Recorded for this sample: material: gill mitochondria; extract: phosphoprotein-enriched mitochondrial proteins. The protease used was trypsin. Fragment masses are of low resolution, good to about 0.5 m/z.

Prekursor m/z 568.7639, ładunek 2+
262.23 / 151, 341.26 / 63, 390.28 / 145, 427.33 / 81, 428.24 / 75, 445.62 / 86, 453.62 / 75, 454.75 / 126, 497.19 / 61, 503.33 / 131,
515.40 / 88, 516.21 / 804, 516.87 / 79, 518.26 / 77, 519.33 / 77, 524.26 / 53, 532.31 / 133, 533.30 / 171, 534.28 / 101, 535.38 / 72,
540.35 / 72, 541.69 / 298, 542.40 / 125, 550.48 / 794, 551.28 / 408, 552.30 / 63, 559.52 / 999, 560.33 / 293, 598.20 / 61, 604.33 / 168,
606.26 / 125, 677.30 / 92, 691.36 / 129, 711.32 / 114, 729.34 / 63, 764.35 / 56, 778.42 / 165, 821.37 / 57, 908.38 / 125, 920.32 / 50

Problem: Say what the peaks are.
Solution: 262.23 = y2 +SR, 606.26 = y5 +SQE, 677.30 = y6 +A, 764.35 = y7 +S, 821.37 = y8 +G, 908.38 = y9 +S, 454.75 = y9++, 729.34 = b8-NH3, 503.33 = y10-H2O++ or a6, 559.52 = prec-H2O++

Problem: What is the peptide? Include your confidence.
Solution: IDSGSASQESR (99%)

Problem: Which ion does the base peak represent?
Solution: The peak at m/z 559.52 belongs to prec-H2O++, i.e. the whole peptide after loss of water.